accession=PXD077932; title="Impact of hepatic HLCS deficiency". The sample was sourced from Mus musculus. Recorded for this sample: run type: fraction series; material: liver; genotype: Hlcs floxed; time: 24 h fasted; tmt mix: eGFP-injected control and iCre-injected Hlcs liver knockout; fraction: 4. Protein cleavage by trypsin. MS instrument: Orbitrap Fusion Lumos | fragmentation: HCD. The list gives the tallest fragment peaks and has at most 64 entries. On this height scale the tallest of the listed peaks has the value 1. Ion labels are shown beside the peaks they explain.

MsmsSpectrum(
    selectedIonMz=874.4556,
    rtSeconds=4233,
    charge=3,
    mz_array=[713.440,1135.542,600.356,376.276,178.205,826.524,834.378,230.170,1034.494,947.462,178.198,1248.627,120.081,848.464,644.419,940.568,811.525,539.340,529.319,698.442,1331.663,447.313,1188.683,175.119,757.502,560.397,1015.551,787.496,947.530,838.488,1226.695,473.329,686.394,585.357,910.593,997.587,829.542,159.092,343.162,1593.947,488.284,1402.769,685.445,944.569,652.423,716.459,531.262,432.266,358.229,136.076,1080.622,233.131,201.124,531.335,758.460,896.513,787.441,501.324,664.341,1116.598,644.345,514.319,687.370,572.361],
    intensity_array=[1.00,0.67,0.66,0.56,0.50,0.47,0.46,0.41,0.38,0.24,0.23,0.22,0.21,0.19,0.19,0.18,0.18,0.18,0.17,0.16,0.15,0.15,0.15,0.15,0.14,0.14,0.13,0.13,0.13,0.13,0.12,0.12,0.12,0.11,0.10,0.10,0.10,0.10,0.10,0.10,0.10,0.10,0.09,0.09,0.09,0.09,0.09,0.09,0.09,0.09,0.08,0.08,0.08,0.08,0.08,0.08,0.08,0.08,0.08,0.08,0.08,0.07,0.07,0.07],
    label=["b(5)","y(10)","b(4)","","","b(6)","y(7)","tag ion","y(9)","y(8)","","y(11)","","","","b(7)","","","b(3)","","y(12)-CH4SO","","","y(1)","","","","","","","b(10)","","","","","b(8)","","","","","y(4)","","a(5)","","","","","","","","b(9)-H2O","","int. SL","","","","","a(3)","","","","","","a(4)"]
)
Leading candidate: [TMT6plex]-EGLALINGTQM[Oxidation]ITSLGC[Carbamidomethyl]EALER (confidence 0.99)
Elemental formula: C107[13C]4H190N29[15N]O38S2
Mass error: +1.8 ppm
Cleavages seen: 14 of 21
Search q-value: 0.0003
Stretches of unproven order: E1-L3, T9-Q10, G16-E18, A19-E21